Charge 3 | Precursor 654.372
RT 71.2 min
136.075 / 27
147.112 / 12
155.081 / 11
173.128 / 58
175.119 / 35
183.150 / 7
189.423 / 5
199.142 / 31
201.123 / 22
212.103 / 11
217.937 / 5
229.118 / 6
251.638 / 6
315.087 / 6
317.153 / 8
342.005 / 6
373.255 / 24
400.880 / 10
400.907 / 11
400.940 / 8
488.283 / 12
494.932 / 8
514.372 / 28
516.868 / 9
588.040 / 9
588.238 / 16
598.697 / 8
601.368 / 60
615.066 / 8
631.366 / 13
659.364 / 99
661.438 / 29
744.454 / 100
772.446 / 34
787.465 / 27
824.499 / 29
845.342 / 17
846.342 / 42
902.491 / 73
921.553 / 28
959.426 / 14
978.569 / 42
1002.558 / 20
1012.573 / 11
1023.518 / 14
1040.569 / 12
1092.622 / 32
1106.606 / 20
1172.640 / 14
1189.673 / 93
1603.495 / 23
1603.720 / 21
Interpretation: AFRGVQIPNGPYFLLLR
Posterior probability: 0.90
PTMs: none | Elemental formula: C94H145N25O21 | Matched intensity: 51% | Backbone bonds with an ion: 9 of 16 | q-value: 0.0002 | Source protein: Putative multiple pdz domain protein (A0A3Q0KQL5) | Position in protein: 258-274 | Protein's organism: Schistosoma mansoni | Order taken from the database: A1-Q6
Fragment assignments:
175.119: y(1)
514.372: y(4)
661.438: y(5)
824.499: y(6)
921.553: y(7)
978.569: y(8)
1092.622: y(9)
1189.673: y(10)
659.364: b(6)
772.446: b(7)
1040.569: b(10)
1172.640: y(10)-NH3
631.366: a(6)
744.454: a(7)
1012.573: a(10)
155.081: int(GP)
212.103: int(PN)
136.075: imm Y
Probably mixed in: GHYTEGAELVDSVLDVVR/3 at m/z 653.67, with y(3) 373.255, y(4) 488.283, b(5) 588.238, y(5) 601.368, y(7) 787.465, b(8) 845.342, y(8) 902.491

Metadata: The biological material was derived from Schistosoma mansoni. Experimental condition: material: esophageal fragment; time: adult, 45 days after mouse infection. Peptides were produced with trypsin as the protease.